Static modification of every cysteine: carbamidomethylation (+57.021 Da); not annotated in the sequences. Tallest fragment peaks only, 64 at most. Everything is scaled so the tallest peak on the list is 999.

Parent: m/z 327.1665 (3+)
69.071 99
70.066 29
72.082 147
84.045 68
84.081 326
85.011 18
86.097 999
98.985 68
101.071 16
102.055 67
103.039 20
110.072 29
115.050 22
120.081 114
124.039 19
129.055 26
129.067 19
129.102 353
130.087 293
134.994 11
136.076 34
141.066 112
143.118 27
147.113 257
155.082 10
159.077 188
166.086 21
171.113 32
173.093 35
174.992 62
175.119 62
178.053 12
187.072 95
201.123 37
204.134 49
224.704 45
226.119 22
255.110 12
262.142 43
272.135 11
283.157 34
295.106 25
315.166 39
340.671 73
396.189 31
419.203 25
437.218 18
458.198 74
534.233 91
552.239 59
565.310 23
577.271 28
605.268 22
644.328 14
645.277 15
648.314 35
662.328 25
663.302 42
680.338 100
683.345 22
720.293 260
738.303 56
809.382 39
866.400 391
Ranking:
1. IGEDRFDK (confidence 99%)
Mods: none
Theoretical neutral mass: 978.4771 Da
Error: +0.6 ppm
Share of listed intensity explained: 70%
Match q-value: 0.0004
Protein match: Stress protein DDR48 (DDR48, P18899)
Position in protein: 48-55
Measured neutral mass: 978.478 Da
Stretches of unproven order: R5-F6
Ions assigned:
ion	m/z
L/I immonium	86.097
y7	866.400
y1-H2O	129.102
K-NH3 immonium	84.081
y1-NH3	130.087
y1	147.113
int. GE-CO	159.077
F immonium	120.081
y5	680.338
int. GE	187.072
int. DRFD	534.233
int. GEDR	458.198
y5^2	340.671
E-H2O immonium	84.045
E immonium	102.055
y2	262.142
y5-NH3	663.302
y6	809.382
y4^2	283.157
b2	171.113
y6-H2O^2	396.189
a2	143.118
int. DRF	419.203
y5-H2O	662.328
y4	565.310
int. DR	272.135

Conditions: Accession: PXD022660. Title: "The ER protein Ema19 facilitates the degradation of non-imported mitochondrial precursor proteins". The study covers Chlamydomonas reinhardtii and Saccharomyces cerevisiae. Sample details: material: cell lysate; medium: full medium with 2% glucose; extract: GFP-Trap co-immunoprecipitation, on-bead tryptic digest. The sample was digested using trypsin. The mass spectrometer was Q Exactive HF. Fragment m/z values are singly charged equivalents where a charge could be assigned, and as recorded otherwise.